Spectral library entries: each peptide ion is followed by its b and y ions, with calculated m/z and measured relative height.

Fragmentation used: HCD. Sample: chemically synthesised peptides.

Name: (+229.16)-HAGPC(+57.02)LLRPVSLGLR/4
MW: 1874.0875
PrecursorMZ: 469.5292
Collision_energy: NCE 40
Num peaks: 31
175.119 450 y1
184.118 260 b1(2+)
219.637 160 b2(2+)
248.147 190 b3(2+)
288.203 30 y2
296.674 20 b4(2+)
345.224 130 y3
367.229 999 b1
371.235 30 y7(2+)
376.689 50 b5(2+)
378.885 20 b8(3+)
433.231 20 b6(2+)
438.266 270 b2
449.285 70 y8(2+)
458.309 60 y4
460.943 10 y12(3+)
495.288 649 b3
505.827 200 y9(2+)
545.341 190 y5
562.369 350 y10(2+)
567.824 30 b8(2+)
642.384 589 y11(2+)
644.409 60 y6
665.884 20 b10(2+)
690.911 150 y12(2+)
709.400 20 b11(2+)
719.422 70 y13(2+)
741.462 579 y7
752.371 10 b5
754.940 30 y14(2+)
794.453 10 b13(2+)

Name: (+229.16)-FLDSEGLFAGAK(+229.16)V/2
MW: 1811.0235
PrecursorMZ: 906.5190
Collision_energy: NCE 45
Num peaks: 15
377.239 949 b1
475.344 240 y2
490.323 280 b2
546.381 100 y3
603.403 230 y4
605.350 999 b3
674.440 190 y5
692.382 220 b4
878.446 619 b6
934.592 20 y7
991.530 240 b7
1138.598 100 b8
1207.688 20 y10
1209.635 40 b9
1266.657 40 b10

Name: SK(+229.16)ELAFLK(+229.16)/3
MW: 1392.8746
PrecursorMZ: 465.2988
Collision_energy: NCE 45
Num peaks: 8
376.276 999 y1
445.297 749 b2
489.360 609 y2
574.340 919 b3
636.428 240 y3
687.424 150 b4
707.465 120 y4
758.461 70 b5